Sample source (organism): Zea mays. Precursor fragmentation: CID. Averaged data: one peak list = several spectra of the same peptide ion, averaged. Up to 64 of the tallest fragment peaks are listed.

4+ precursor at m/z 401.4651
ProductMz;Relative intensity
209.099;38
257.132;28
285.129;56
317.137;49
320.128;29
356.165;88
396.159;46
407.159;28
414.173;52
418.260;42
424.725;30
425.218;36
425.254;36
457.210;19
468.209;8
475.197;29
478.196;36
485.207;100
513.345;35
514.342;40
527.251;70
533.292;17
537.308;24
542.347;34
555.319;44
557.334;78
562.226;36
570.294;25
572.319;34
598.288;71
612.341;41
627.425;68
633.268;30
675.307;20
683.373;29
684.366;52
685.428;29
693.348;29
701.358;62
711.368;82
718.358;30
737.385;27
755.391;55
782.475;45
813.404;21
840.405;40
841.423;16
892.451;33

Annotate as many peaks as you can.
y4 418.260, y5 +H 555.319, y6 +E 684.366, y7 +A 755.391, y8 +H 892.451, b2 +AH 209.099, b3 +F 356.165, b4 +E 485.207, b5 +I 598.288, b6 +L 711.368, b7 2+ +H 424.725, y5-H2O 537.308, y7-H2O 737.385, b6-H2O 693.348, a4 457.210, a5 570.294, a6 683.373, int(HFE-H2O) 396.159, int(HFE) 414.173, int(HAEH) 475.197, int(HFEI) 527.251

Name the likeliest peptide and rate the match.
AHFEILHAEHSAIK
Confidence: high

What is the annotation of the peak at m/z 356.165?
m/z: 356.165 | Ion: b3 | Description: the first 3 residues (AHF), charge 1+

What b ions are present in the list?
b2, b3, b4, b5, b6 and b7.

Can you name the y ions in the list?
y4, y5, y6, y7 and y8.